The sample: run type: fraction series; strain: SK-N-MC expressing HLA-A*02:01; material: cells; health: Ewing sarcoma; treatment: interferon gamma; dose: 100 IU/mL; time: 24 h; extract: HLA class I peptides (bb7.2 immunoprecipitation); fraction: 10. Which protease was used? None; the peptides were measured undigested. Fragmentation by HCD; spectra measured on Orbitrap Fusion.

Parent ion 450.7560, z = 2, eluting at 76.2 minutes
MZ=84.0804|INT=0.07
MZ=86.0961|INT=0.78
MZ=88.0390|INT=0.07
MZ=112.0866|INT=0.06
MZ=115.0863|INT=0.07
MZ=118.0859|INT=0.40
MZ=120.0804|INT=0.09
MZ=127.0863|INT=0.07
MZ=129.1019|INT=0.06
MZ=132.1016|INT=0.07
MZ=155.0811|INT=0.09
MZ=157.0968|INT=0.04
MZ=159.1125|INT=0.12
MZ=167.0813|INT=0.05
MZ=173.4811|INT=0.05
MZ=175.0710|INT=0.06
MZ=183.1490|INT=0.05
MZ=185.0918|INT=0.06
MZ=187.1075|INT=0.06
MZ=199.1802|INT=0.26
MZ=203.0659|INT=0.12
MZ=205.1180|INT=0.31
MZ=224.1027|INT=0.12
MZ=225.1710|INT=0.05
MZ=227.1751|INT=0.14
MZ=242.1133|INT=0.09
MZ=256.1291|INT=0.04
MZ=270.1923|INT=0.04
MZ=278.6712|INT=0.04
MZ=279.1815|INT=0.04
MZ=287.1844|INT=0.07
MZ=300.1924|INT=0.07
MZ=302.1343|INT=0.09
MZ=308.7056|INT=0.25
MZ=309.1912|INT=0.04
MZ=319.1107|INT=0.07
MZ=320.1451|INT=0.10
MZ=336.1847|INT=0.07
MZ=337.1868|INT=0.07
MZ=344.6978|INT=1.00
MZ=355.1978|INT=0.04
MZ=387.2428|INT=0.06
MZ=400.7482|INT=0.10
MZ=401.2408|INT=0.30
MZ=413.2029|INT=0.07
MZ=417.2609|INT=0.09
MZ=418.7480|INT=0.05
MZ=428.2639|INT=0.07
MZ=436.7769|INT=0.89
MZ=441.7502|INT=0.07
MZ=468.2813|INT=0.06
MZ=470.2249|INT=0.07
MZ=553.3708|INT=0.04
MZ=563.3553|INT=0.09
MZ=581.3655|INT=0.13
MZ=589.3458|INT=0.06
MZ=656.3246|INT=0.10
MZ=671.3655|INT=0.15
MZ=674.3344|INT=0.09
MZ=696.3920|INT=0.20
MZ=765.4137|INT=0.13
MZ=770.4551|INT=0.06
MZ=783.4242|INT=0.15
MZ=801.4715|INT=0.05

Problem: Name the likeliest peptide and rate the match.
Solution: {"LLGPSIDSV": "90%", "IIPIGSDSV": "10%"}
Another sequence also explains some of the peaks.

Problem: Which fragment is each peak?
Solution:
86.10: imm(L/I)
88.04: imm(D)
118.09: y1
187.11: y2-H2O
199.18: a2
205.12: y2
224.10: int(GPS-H2O)
227.18: b2
242.11: int(GPS)
302.13: y3-H2O
320.15: y3
355.20: int(LGPS)
413.20: int(PSID)
441.75: precursor-H2O++
468.28: b5
553.37: a6
563.36: b6-H2O
581.37: b6
656.32: y7-H2O
674.33: y7
696.39: b7
765.41: b8-H2O
783.42: b8

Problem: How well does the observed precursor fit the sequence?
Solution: The calculated m/z comes out at 450.7555, for an error of +1.2 ppm.